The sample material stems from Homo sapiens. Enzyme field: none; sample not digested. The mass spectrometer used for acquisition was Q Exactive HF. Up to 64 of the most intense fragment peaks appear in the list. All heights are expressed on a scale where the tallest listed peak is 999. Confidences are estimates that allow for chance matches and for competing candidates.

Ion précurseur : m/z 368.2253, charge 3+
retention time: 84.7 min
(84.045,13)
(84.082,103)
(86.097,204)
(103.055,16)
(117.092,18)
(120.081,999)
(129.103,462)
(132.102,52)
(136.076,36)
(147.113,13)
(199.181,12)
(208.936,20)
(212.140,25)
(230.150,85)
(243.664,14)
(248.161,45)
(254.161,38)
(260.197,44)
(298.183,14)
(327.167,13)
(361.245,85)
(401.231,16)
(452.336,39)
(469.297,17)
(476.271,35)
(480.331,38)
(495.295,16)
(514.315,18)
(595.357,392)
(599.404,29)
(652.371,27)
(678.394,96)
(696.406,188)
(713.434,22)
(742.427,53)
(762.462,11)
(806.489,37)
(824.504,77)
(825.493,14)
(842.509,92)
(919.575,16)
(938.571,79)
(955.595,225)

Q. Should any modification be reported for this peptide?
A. Modifications to report: none.

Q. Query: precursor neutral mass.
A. It is 1101.654 Da, since (m/z − 1.00728) × 3 gives that value.

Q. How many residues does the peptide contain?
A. The peptide has 9 residues.

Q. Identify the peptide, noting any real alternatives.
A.
1) FPRLLDTKL	99%

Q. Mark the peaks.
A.
ion	m/z
imm. K-NH3	84.082
imm. L/I	86.097
imm. F	120.081
y1	132.102
int. TK-H2O	212.140
int. TK	230.150
int. PR	254.161
y2	260.197
y3	361.245
b3	401.231
y8-H2O 2+	469.297
y4	476.271
int. PRLL	480.331
b4	514.315
int. PRLLD	595.357
int. PRLLDT	696.406
b6	742.427
y8-NH3	938.571
y8	955.595

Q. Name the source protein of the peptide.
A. Poly(A)-specific ribonuclease PARN (PARN, O95453), residues 319 to 327.